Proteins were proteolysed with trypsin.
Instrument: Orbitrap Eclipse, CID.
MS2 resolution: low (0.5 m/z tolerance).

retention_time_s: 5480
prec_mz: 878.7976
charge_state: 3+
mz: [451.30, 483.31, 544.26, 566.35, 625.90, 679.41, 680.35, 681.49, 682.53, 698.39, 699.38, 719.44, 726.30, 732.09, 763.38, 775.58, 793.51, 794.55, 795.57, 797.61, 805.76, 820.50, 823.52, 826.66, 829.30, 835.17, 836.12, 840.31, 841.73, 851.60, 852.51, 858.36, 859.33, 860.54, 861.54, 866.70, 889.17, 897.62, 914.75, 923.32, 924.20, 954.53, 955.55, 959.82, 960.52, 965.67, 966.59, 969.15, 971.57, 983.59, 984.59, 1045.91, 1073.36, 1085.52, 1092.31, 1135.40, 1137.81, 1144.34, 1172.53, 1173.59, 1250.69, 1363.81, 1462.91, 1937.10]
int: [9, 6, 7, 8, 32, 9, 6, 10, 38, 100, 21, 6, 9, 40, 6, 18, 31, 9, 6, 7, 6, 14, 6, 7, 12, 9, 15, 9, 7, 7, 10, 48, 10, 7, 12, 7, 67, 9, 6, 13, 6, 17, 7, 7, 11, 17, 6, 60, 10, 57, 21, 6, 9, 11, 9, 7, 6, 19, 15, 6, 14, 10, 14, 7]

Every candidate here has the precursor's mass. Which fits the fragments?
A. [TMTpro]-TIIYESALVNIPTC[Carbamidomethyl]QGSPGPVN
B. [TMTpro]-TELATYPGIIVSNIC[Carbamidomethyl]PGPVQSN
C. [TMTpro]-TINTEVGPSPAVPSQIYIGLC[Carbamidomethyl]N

B, sequence [TMTpro]-TELATYPGIIVSNIC[Carbamidomethyl]PGPVQSN. b and y ions matched to peaks: 3 for A, 14 for B and 1 for C.

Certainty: 99%
Ion assignments:
| m/z | ion |
|---|---|
| 544.26 | y5 |
| 625.90 | b9(2+) |
| 682.53 | b10(2+) |
| 698.39 | y7 |
| 699.38 | y7 isotope |
| 719.44 | b4 |
| 732.09 | b11(2+) |
| 775.58 | b12(2+) |
| 820.50 | b5 |
| 823.52 | b13-H2O(2+) |
| 840.31 | y8-H2O |
| 858.36 | y8 |
| 859.33 | y8 isotope |
| 889.17 | b14(2+) |
| 954.53 | y9-NH3 |
| 969.15 | b15(2+) |
| 971.57 | y9 |
| 983.59 | b6 |
| 984.59 | b6 isotope |
| 1085.52 | y10 |
| 1137.81 | b8 |
| 1144.34 | b19(2+) |
| 1172.53 | y11 |
| 1173.59 | y11 isotope |
| 1250.69 | b9 |
| 1363.81 | b10 |
| 1462.91 | b11 |
| 1937.10 | b15 |